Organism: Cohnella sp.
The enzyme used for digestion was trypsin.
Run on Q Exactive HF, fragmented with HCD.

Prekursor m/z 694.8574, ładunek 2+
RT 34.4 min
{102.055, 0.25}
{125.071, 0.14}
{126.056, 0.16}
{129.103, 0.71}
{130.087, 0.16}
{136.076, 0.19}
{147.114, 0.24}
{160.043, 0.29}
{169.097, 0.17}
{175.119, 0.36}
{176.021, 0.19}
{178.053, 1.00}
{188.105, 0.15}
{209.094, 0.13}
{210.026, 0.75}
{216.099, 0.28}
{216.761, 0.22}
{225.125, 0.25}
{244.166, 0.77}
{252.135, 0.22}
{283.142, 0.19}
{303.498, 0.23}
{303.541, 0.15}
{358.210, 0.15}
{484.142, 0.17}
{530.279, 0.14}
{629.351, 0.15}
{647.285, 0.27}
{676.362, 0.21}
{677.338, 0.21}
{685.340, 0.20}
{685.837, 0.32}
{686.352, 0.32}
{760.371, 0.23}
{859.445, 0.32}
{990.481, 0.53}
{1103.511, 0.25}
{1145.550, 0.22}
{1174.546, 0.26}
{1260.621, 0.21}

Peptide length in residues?
Length: 12 residues.

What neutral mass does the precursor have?
1387.700 Da, obtained as 2 × (m/z − 1.00728).

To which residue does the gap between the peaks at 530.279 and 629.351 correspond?
A difference of 99.072 is observed; it matches valine (V), residue mass 99.068.

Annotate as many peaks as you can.
- 102.06: immonium E
- 129.10: y_1-18
- 130.09: y_1-17
- 147.11: y_1
- 169.10: b_2-17
- 244.17: y_2
- 283.14: b_3-17
- 358.21: y_3
- 530.28: b_5
- 629.35: b_6
- 647.29: y_5
- 686.35: parent-17^2
- 760.37: y_6
- 859.45: y_7
- 990.48: y_8
- 1145.55: b_10
- 1260.62: y_11

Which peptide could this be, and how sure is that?
KGNVMVIC[Carbamidomethyl]ENPK
How sure: secure
Other candidates: n/a

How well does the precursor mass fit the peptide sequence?
m/z (calc) = 694.8549; error = +3.6 ppm.